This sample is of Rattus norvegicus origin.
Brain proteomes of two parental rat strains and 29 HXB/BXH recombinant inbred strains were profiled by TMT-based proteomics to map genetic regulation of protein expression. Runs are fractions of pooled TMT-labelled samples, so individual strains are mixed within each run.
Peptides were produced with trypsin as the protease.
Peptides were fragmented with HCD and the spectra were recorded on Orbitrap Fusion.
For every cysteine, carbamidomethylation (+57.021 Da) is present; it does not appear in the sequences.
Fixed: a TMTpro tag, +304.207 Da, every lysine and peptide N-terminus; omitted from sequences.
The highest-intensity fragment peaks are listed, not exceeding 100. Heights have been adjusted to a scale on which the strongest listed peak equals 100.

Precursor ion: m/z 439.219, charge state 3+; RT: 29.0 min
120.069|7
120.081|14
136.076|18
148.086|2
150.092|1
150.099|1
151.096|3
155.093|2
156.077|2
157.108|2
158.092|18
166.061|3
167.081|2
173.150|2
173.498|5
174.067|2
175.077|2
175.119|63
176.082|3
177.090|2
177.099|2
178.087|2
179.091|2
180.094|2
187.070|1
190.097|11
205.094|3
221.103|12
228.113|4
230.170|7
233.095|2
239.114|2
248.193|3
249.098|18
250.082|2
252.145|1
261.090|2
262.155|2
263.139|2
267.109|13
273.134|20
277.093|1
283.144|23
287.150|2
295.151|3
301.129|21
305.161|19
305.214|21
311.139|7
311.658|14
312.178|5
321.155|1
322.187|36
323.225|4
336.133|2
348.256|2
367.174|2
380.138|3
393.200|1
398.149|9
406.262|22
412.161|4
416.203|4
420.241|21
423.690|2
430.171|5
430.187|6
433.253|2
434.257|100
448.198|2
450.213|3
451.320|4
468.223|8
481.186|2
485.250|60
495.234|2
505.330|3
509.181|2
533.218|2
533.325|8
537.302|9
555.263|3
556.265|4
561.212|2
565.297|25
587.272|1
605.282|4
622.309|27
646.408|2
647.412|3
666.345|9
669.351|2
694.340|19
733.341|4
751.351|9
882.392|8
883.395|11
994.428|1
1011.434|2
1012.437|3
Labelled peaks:
175.119,y1 +R
322.187,y2 +F
485.250,y3 +Y
622.309,y4 +H
311.658,y4^2
751.351,y5 +E
882.392,y6 +M
434.257,b1 +E
565.297,b2 +M
694.340,b3 +E
416.203,b4^2 +H
157.108,y1-H2O
158.092,y1-NH3
305.161,y2-NH3
468.223,y3-NH3
605.282,y4-NH3
733.341,y5-H2O
367.174,y5-H2O^2
406.262,a1
537.302,a2
666.345,a3
233.095,int(ME-CO)
239.114,int(EH-CO)
249.098,int(EH-H2O)
261.090,int(ME)
267.109,int(EH)
273.134,int(HY-CO)
283.144,int(YF-CO)
301.129,int(HY)
311.139,int(YF)
380.138,int(MEH-H2O)
398.149,int(MEH)
412.161,int(EHY-H2O)
430.171,int(EHY)
448.198,int(HYF)
561.212,int(MEHY)
120.081,immonium F
136.076,immonium Y
305.214,intact tag
Assignment: EMEHYFR
Conf.: 0.99
PTMs: only the fixed ones | Cleavages seen: 6 of 6 | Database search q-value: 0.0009 | Protein match: Phosphoacetylglucosamine mutase (Pgm3, A6I1U8) | Residues: 223-229 | Taxon: Rattus norvegicus | Neutral mass: 1314.635 Da | Order not shown by the fragments: none